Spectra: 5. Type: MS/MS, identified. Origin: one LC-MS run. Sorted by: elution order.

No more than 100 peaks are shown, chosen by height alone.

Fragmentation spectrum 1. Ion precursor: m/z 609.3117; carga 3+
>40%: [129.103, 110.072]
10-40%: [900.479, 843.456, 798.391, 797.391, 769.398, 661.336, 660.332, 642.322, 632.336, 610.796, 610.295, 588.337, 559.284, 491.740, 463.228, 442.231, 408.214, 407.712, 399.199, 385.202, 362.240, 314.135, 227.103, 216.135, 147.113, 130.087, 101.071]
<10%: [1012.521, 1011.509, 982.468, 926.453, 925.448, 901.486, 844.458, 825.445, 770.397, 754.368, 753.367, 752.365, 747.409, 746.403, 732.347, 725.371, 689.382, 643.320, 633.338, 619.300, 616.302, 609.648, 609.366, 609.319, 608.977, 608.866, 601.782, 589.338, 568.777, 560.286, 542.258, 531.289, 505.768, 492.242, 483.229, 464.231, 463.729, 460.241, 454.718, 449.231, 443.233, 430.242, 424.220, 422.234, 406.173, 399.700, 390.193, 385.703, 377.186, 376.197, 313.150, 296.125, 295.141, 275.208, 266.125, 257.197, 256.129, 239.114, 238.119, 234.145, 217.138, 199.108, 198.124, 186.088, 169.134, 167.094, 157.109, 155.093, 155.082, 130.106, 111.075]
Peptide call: RVSSETHQGPGTPESKK at M+1 (99%)
Elemental formula: C75H125N25O28; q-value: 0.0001; Protein's organism: Mus musculus; Observed mass: 1824.913 Da (M+1 peak); Residues the ladder does not order: R1-S4, P13-E14
What each peak is: 101.071 is Q immonium, 110.072 is H immonium, 111.075 is H immonium 13C, 129.103 is y1-H2O+, 130.087 is y1-NH3+, 130.106 is y1-H2O+ 13C, 147.113 is y1+, 155.082 is int. GP, 186.088 is int. QG, 198.124 is int. SK-H2O, 199.108 is int. TP, 216.135 is int. SK, 217.138 is int. SK 13C, 227.103 is int. PE, 238.119 is int. PGT-H2O, 239.114 is int. TH, 256.129 is int. PGT, 257.197 is y2-H2O+, 266.125 is int. HQ, 275.208 is y2+, 296.125 is int. PES-H2O, 313.150 is int. GPGT, 314.135 is int. PES, 362.240 is y3+, 390.193 is b7-H2O++, 399.199 is b7++, 399.700 is b7++ 13C, 422.234 is y8++, 430.242 is b4+, 442.231 is y9-NH3++, 454.718 is b8-NH3++, 463.228 is b8++, 463.729 is b8++ 13C, 464.231 is b8++ 13C2, 483.229 is b9-NH3++, 491.740 is b9++, 492.242 is b9++ 13C, 505.768 is y10-H2O++, 531.289 is a5+, 542.258 is b5-NH3+, 559.284 is b5+, 560.286 is b5+ 13C, 568.777 is b11++, 588.337 is y5+, 589.338 is y5+ 13C, 608.977 is p+++, 619.300 is b12++, 632.336 is a6+, 633.338 is a6+ 13C, 642.322 is b6-H2O+, 643.320 is b6-H2O+ 13C, 660.332 is b6+, 661.336 is b6+ 13C, 689.382 is y6+, 732.347 is b14++, 746.403 is y7+, 747.409 is y7+ 13C, 769.398 is a7+, 770.397 is a7+ 13C, 797.391 is b7+, 798.391 is b7+ 13C, 825.445 is y8-H2O+, 843.456 is y8+, 844.458 is y8+ 13C, 900.479 is y9+, 901.486 is y9+ 13C, 925.448 is b8+, 926.453 is b8+ 13C, 982.468 is b9+, 1011.509 is y10-NH3+

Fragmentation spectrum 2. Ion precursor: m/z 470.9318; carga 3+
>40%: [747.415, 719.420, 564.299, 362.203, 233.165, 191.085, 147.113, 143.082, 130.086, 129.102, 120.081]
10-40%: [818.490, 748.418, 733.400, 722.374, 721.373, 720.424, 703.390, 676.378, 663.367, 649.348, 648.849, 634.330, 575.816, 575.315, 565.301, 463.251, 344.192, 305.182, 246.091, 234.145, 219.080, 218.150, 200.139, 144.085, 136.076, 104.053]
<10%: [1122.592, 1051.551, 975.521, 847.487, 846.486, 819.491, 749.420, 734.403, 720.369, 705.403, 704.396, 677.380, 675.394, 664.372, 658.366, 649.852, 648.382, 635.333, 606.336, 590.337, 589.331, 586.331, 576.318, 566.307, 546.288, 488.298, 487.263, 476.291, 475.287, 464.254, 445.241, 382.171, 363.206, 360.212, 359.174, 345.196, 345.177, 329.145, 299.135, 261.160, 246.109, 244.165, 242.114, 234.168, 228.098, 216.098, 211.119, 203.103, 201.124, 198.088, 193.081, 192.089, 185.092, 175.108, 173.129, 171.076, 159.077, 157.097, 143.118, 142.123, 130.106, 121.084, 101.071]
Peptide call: LFARSTAVTTGSAK at M+1 (99%)
Elemental formula: C61H104N18O20; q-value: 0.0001; Protein's organism: Mus musculus; Observed mass: 1409.774 Da (M+1 peak); Residues the ladder does not order: A3-R4, S5-T6
What each peak is: 120.081 is F immonium, 121.084 is F immonium 13C, 129.102 is y1-H2O+, 130.086 is y1-NH3+, 130.106 is y1-H2O+ 13C, 147.113 is y1+, 159.077 is int. TG, 175.108 is int. TT-CO, 185.092 is int. TT-H2O, 198.088 is int. GSA-H2O, 200.139 is y2-H2O+, 201.124 is y2-NH3+, 203.103 is int. TT, 216.098 is int. GSA, 218.150 is y2+, 228.098 is int. TGS-H2O, 233.165 is a2+, 234.168 is a2+ 13C, 246.109 is int. TGS, 261.160 is b2+, 305.182 is y3+, 344.192 is y4-H2O+, 345.177 is y4-NH3+, 345.196 is y4-H2O+ 13C, 362.203 is y4+, 363.206 is y4+ 13C, 445.241 is y5-H2O+, 463.251 is y5+, 464.254 is y5+ 13C, 488.298 is b4+, 546.288 is y6-H2O+, 564.299 is y6+, 565.301 is y6+ 13C, 566.307 is y6+ 13C2, 575.315 is y12++, 575.816 is y12++ 13C, 576.318 is y12++ 13C2, 648.382 is a6+, 648.849 is y13++, 649.348 is y13++ 13C, 649.852 is y13++ 13C2, 658.366 is b6-H2O+, 663.367 is y7+, 664.372 is y7+ 13C, 676.378 is b6+, 677.380 is b6+ 13C, 719.420 is a7+, 720.424 is a7+ 13C, 747.415 is b7+, 748.418 is b7+ 13C, 749.420 is b7+ 13C2, 818.490 is a8+, 819.491 is a8+ 13C, 846.486 is b8+, 847.487 is b8+ 13C

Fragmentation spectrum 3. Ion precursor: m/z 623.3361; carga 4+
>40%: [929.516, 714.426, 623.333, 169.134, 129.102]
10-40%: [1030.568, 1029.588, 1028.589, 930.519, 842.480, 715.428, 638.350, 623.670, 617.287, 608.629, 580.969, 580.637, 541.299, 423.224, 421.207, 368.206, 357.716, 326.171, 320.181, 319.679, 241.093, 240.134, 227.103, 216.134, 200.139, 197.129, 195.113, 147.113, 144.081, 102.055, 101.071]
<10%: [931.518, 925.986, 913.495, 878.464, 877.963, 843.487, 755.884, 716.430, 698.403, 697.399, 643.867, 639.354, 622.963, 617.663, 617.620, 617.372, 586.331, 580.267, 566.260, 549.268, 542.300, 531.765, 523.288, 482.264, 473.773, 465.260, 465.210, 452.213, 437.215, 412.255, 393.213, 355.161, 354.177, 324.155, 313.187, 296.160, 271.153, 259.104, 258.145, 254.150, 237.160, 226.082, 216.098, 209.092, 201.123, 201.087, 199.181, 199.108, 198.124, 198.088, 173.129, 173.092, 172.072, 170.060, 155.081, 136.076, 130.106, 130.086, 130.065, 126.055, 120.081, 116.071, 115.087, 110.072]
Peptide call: SKPVEPPPEQNGSIVSQPNSRLK at M+2 (99%)
Elemental formula: C107H178N32O36; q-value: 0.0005; Protein's organism: Mus musculus; Observed mass: 2489.315 Da (M+2 peak); Residues the ladder does not order: S1-K2, P8-I14, N19-L22
What each peak is: 101.071 is Q immonium, 102.055 is E immonium, 129.102 is y1-H2O+, 130.086 is y1-NH3+, 130.106 is y1-H2O+ 13C, 147.113 is y1+, 198.124 is b2-H2O+, 199.108 is b2-NH3+, 200.139 is y3-NH3++, 216.134 is b2+, 240.134 is int. GSI-H2O, 241.093 is int. NGS-H2O, 258.145 is int. GSI, 259.104 is int. NGS, 271.153 is b5++, 296.160 is b3-NH3+, 313.187 is b3+, 319.679 is b6++, 320.181 is b6++ 13C, 324.155 is int. EPP, 326.171 is int. PVE, 355.161 is int. PEQ, 357.716 is y6++, 368.206 is b7++, 412.255 is b4+, 421.207 is int. EPPP, 423.224 is int. PVEP, 452.213 is int. PPEQ, 465.260 is y8++, 523.288 is b5-H2O+, 541.299 is b5+, 542.300 is b5+ 13C, 549.268 is int. PPPEQ, 566.260 is int. PPEQN, 617.372 is y5+, 617.663 is y17+++, 638.350 is b6+, 639.354 is b6+ 13C, 697.399 is y6-NH3+, 698.403 is y6-NH3+ 13C, 714.426 is y6+, 715.428 is y6+ 13C, 716.430 is y6+ 13C2, 842.480 is y7+, 843.487 is y7+ 13C, 925.986 is y17++, 929.516 is y8+, 930.519 is y8+ 13C, 931.518 is y8+ 13C2, 1028.589 is y9+, 1029.588 is y9+ 13C

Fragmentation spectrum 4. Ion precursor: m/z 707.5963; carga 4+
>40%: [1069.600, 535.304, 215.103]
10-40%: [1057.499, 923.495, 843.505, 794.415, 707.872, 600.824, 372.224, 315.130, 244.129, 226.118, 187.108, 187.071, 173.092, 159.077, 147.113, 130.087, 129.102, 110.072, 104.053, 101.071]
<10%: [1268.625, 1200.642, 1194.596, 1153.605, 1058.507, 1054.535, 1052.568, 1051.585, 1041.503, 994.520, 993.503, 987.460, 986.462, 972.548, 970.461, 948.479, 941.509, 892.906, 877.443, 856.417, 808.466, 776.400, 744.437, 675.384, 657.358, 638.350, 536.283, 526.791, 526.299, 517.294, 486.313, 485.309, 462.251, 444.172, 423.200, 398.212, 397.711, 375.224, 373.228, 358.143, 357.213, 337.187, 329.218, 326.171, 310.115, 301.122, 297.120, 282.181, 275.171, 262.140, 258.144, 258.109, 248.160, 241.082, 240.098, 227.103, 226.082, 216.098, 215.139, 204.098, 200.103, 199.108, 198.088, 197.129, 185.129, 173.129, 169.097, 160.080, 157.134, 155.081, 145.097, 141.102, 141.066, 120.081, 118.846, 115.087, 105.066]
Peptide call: DAQELSQNTC[+57.0215]IKQDAQSLHGDIPQK at M+3 (90%)
Elemental formula: C116H190N36O44S; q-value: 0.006; Protein's organism: Mus musculus; Observed mass: 2826.356 Da (M+3 peak); Residues the ladder does not order: D1-A2, L5-L18, G20-D21
What each peak is: 101.071 is Q immonium, 110.072 is H immonium, 129.102 is y1-H2O+, 130.087 is y1-NH3+, 147.113 is y1+, 159.077 is a2+, 160.080 is a2+ 13C, 187.071 is b2+, 258.144 is y2-NH3+, 275.171 is y2+, 297.120 is b3-H2O+, 315.130 is b3+, 372.224 is y3+, 373.228 is y3+ 13C, 397.711 is y7++, 398.212 is y7++ 13C, 444.172 is b4+, 485.309 is y4+, 486.313 is y4+ 13C, 657.358 is y6+, 776.400 is y7-H2O+, 794.415 is y7+

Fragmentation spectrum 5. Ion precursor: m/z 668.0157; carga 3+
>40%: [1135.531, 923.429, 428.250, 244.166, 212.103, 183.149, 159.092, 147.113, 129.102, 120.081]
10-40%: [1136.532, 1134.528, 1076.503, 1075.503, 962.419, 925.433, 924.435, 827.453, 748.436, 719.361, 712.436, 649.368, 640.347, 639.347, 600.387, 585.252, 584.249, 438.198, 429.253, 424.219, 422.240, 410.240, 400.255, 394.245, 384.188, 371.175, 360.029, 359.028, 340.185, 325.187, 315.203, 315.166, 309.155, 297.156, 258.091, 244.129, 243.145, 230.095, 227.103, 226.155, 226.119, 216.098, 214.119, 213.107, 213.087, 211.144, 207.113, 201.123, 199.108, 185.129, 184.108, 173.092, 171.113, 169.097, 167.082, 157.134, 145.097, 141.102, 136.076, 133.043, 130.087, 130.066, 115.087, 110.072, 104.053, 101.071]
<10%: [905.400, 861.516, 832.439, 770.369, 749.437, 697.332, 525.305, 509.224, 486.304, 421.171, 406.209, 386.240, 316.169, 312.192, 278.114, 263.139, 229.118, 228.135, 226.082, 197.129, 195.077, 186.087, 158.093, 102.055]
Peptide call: IGAC[+57.0215]RISMADVDLNVAAPK at M+1 (90%)
Elemental formula: C84H145N25O27S2; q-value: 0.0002; Protein's organism: Mus musculus; Observed mass: 2001.025 Da (M+1 peak); Residues the ladder does not order: I1-G2, A3-D10, V11-D12, L13-V15
What each peak is: 104.053 is M immonium, 129.102 is y1-H2O+, 130.087 is y1-NH3+, 133.043 is C(cam) immonium, 147.113 is y1+, 171.113 is b2+, 226.155 is y2-H2O+, 244.166 is y2+, 315.203 is y3+, 386.240 is y4+, 712.436 is y7+, 1075.503 is b10+, 1076.503 is b10+ 13C

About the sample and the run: Sample species: Mus musculus. Experimental condition: fraction: SAX fraction pH 11. Enzymatic digestion was performed using trypsin. Fragmentation method: HCD.